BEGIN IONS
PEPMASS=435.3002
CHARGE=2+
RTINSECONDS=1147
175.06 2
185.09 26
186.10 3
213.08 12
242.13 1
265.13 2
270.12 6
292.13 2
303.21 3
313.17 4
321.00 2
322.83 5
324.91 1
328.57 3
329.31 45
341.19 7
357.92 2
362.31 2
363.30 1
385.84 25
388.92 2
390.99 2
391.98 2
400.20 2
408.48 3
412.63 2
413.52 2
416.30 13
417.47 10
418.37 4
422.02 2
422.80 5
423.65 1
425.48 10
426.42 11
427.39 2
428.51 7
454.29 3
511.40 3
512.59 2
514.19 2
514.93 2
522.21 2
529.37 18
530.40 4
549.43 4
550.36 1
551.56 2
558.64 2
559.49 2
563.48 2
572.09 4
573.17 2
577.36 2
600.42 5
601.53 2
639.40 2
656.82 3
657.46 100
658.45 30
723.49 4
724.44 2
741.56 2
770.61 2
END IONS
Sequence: VIGAIIRK (confidence 0.99)
Mods: none
Precursor error: +0.0 ppm
Explained intensity: 75%
Cleavages seen: 7 of 7
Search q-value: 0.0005
Residues whose order the peaks leave open: none
Annotated peaks:
657.46,y6
329.31,y6++
658.45,y6 iso1
185.09,a2
385.84,y7++
529.37,y4
416.30,y3
213.08,b2
426.42,p-H2O++
341.19,b4
270.12,b3
600.42,y5
530.40,y4 iso1
723.49,b7
313.17,a4
549.43,b6-H2O
454.29,b5
511.40,y4-H2O
303.21,y2
770.61,y7
724.44,b7 iso1
550.36,b6-H2O iso1

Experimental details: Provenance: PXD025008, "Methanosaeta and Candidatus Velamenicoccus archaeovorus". Sample conditions: run type: fraction series; organism: Methanosaeta and Candidatus Velamenicoccus archaeovorus (enrichment culture); material: cells; medium: methanogenic medium with limonene as carbon source; fraction: gel slice 10. enzyme=trypsin. The fragmentation method was CID, and the measurements were made on LTQ Orbitrap Velos. Low-resolution MS/MS; allow 0.5 m/z on fragment masses.